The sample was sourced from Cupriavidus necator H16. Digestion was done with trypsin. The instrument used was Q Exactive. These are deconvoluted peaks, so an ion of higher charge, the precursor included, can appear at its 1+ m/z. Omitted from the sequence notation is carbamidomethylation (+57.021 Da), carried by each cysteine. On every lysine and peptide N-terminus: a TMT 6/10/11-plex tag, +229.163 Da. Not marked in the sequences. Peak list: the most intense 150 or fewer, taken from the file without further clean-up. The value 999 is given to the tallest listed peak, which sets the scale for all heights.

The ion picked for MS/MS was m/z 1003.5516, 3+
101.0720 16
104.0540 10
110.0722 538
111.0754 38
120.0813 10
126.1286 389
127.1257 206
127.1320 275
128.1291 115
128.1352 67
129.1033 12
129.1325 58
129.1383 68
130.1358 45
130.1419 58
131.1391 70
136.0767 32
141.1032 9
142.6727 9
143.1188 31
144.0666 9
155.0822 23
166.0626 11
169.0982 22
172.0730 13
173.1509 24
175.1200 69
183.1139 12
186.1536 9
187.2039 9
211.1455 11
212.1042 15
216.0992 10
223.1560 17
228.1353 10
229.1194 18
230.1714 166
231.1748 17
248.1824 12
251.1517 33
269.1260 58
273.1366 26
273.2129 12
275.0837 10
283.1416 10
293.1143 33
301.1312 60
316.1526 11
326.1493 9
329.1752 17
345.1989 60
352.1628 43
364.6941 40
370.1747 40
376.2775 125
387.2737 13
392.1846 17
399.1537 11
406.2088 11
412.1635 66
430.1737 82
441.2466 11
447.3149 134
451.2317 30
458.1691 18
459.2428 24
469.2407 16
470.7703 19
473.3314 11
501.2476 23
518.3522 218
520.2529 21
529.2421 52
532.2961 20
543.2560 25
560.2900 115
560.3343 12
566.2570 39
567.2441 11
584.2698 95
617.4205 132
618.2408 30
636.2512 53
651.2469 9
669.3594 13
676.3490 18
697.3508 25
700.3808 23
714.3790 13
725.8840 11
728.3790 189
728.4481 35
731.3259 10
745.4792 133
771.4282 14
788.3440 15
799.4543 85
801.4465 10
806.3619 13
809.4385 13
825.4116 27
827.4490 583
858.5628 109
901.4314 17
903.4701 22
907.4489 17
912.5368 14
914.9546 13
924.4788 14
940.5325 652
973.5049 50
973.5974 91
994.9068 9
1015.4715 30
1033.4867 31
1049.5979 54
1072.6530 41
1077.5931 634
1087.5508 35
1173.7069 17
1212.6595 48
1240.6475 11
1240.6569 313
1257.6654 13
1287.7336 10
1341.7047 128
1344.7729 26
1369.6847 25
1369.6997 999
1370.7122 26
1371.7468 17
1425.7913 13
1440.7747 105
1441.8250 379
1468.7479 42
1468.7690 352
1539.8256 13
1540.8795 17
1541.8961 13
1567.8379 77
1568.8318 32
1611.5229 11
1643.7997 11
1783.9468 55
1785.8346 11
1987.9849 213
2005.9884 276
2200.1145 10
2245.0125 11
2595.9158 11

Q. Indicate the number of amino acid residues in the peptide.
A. Number of residues: 24.

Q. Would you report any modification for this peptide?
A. No, there is none to report.

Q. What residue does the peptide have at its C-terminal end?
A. K = lysine.

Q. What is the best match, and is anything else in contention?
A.
1. DNTPAVIHYEVVPGNTVDIQVAAK (near certain)

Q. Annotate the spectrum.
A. 376.28 y1, 447.31 y2, 518.35 y3, 617.42 y4, 745.48 y5, 858.56 y6, 973.60 y7, 1072.65 y8, 1173.71 y9, 1344.77 y11, 1441.83 y12, 345.20 b1, 459.24 b2, 560.29 b3, 728.38 b5, 827.45 b6, 940.53 b7, 1077.59 b8, 1240.66 b9, 1369.70 b10, 1468.77 b11, 1567.84 b12, 728.45 y5-NH3, 809.44 b6-H2O, 676.35 b10-H2O 2+, 725.88 b11-H2O 2+, 532.30 a3, 700.38 a5, 799.45 a6, 912.54 a7, 1049.60 a8, 1212.66 a9, 1341.70 a10, 1440.77 a11, 141.10 PA-CO internal, 155.08 PG internal, 169.10 PA internal, 172.07 GN internal, 216.10 NT internal, 223.16 IH-CO internal, 228.14 QV internal, 229.12 EV internal, 251.15 IH internal, 269.13 PGN internal, 273.14 HY-CO internal, 293.11 YE internal, 301.13 HY internal, 316.15 TVD internal, 370.17 PGNT internal, 392.18 YEV internal, 412.16 HYE-H2O internal, 430.17 HYE internal, 469.24 PGNTV internal, 529.24 HYEV internal, 543.26 IHYE internal, 584.27 PGNTVD internal, 101.07 imm. Q, 110.07 imm. H, 136.08 imm. Y, 230.17 cleaved tag, 126.13 reporter, 127.13 reporter, 127.13 reporter, 128.13 reporter, 128.14 reporter, 129.13 reporter, 129.14 reporter, 130.14 reporter, 130.14 reporter, 131.14 reporter, 111.08 imm. H M+1, 231.17 cleaved tag M+1, 1370.71 b10 M+1, 1568.83 b12 M+1

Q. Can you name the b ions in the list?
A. b1, b2, b3, b5, b6, b7, b8, b9, b10, b11 and b12.

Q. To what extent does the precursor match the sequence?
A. Calc. m/z 1003.5534, error -1.8 ppm.

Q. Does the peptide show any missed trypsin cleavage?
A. There are none.